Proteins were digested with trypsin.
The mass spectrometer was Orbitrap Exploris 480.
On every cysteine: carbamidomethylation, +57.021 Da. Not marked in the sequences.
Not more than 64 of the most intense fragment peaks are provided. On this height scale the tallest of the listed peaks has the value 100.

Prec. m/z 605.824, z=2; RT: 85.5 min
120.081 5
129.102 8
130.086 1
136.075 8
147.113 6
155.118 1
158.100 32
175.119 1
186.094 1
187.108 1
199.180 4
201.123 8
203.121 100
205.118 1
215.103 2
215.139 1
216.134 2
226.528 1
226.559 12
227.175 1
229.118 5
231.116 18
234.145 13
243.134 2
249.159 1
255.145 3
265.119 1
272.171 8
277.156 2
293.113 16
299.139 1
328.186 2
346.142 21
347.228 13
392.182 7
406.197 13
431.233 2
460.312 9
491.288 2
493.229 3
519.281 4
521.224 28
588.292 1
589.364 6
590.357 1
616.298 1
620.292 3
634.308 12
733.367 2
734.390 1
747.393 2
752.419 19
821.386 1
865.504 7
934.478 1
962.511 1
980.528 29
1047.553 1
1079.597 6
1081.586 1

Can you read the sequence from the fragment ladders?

The precursor m/z of 605.824 at charge 2+ translates to a neutral mass of 1209.633 Da.

y-ion series, C-terminus onward, starting at 19.018 (water plus a proton):
y1 147.113: +128.095 = K
y2 234.145: +87.032 = S
y3 347.228: +113.083 = L/I
y4 460.312: +113.084 = L/I
y6 752.419: +292.107 = maybe E + Y; order not shown
y7 865.504: +113.085 = L/I
y8 980.528: +115.024 = D
y9 1079.597: +99.069 = V
Difference between MH+ and the last y ion: 131.04 = M

The b ladder begins at 1.007 (a proton) and is read from the N-terminus:
b2 231.116: +230.109 = maybe E + T, or M + V; order not shown
b3 346.142: +115.026 = D

Result: MVDL<292.107>LLSK, incomplete where a mass is shown. Mass does not tell L from I, so L stands for either.

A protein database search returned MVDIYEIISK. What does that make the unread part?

YE accounts for the 292.107 gap (calc. 292.106).
Its calculated mass is 1209.632 Da, and the precursor gives 1209.633.

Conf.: firm, 99%
Fragment ions: 147.113: y1; 234.145: y2; 347.228: y3; 460.312: y4; 752.419: y6; 865.504: y7; 980.528: y8; 1079.597: y9; 231.116: b2; 346.142: b3; 129.102: y1-H2O; 130.086: y1-NH3; 216.134: y2-H2O; 962.511: y8-H2O; 203.121: a2; 187.108: VD-CO internal; 199.180: II-CO internal; 201.123: IS internal; 215.103: VD internal; 215.139: EI-CO internal; 227.175: II internal; 229.118: DI internal; 243.134: EI internal; 249.159: IY-CO internal; 265.119: YE-CO internal; 277.156: IY internal; 293.113: YE internal; 328.186: VDI internal; 392.182: DIY internal; 406.197: IYE internal; 519.281: IYEI internal; 521.224: DIYE internal; 136.075: imm. Y